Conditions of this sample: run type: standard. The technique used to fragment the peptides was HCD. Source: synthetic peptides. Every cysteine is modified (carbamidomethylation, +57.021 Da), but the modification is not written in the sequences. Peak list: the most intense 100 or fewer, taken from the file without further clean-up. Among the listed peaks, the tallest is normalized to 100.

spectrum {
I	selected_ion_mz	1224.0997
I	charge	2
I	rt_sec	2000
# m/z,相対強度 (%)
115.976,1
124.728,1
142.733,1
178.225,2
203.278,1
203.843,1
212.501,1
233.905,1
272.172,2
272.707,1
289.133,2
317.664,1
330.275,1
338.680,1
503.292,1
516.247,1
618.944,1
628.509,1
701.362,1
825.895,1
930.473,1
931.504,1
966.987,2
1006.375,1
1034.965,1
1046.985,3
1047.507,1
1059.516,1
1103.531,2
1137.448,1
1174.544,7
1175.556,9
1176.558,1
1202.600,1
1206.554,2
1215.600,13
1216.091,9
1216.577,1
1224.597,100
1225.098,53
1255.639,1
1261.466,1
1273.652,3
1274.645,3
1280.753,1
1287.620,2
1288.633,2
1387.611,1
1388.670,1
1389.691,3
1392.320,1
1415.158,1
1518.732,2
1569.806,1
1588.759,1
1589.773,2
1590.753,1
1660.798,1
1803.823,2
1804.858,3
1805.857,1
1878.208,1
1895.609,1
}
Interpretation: ELLCKGSAAETLPESQCTSLPR (prob. 0.90)
Molecular formula: C101H171N29O37S2
Theoretical neutral mass: 2446.1832 Da
Matched intensity: 20%
Bond coverage: 9 of 21
Annotation: y2 at 272.172, y10 at 1174.544, y11 at 1287.620, y12 at 1388.670, y14 at 1588.759, y17 at 1803.823, b4 at 516.247, b6 at 701.362, b9 at 930.473, b10 at 1059.516, b12 at 1273.652, b12-H2O at 1255.639, precursor-NH3 2+ at 1215.600, y10 isotope at 1175.556, y10 2nd isotope at 1176.558, b12 isotope at 1274.645, y11 isotope at 1288.633, y14 isotope at 1589.773